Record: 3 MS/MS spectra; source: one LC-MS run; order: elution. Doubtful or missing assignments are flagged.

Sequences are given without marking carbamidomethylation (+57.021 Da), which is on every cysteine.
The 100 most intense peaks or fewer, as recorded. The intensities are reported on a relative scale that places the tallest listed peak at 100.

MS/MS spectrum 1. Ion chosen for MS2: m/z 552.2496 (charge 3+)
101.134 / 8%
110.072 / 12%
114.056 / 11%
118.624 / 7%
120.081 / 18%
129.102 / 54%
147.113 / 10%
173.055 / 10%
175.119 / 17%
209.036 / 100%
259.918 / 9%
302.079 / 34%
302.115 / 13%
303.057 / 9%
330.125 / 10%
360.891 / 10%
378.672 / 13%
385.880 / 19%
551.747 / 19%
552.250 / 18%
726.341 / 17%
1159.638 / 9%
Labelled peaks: no ion series assigned
Proposed peptide: no confident match
Observed mass: 1653.727 Da

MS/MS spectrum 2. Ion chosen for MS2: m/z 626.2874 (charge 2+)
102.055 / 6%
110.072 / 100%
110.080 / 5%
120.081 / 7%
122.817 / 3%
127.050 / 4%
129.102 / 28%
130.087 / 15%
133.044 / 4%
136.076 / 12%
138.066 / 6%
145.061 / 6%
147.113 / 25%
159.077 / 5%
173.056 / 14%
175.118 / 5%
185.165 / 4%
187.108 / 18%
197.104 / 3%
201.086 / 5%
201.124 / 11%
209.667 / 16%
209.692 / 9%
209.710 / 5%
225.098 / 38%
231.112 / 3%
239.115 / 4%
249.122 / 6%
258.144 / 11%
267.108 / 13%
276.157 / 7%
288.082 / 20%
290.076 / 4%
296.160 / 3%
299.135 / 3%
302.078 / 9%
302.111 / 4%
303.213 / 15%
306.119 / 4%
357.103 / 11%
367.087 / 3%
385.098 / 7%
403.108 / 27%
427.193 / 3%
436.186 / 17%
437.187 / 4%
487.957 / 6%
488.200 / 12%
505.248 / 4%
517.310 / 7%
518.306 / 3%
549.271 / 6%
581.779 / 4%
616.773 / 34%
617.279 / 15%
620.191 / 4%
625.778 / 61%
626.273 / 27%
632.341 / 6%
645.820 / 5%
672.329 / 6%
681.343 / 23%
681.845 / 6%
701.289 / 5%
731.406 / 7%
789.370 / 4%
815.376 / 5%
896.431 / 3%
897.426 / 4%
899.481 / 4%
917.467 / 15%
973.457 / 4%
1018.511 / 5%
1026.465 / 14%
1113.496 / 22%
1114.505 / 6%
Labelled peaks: y_1+ = 147.113; y_3+ = 436.186; y_4+ = 549.271; b_2+ = 258.144; y_1-H2O+ = 129.102; y_1-NH3+ = 130.087; imm. E = 102.055; imm. C(cam) = 133.044; y_3+ isotope = 437.187
Proposed peptide: KEDGICLECK 0.45
Observed mass: 1250.560 Da

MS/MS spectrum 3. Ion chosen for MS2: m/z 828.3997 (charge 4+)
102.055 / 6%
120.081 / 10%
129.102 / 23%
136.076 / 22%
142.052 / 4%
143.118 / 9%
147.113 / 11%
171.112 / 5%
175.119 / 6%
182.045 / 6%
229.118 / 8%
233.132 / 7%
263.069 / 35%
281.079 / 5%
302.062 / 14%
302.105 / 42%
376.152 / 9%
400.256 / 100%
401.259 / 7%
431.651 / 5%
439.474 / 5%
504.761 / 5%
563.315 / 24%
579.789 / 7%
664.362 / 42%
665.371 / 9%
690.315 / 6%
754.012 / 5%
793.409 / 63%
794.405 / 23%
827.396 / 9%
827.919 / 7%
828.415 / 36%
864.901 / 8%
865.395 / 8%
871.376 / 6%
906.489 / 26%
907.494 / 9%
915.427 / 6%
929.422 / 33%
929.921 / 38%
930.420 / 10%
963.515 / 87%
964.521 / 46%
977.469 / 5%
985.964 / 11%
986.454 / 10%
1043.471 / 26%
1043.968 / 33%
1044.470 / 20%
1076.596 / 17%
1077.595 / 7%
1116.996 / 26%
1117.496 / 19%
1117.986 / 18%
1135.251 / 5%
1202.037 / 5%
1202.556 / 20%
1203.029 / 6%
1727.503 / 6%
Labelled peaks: no ion series assigned
Proposed peptide: unassigned
Observed mass: 3309.570 Da

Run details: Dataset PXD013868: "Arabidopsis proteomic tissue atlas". Material from Arabidopsis thaliana was analysed. Conditions of this sample: strain: Columbia-0; genotype: wild type. The digestion used trypsin. Spectra from Q Exactive HF, fragmentation method HCD.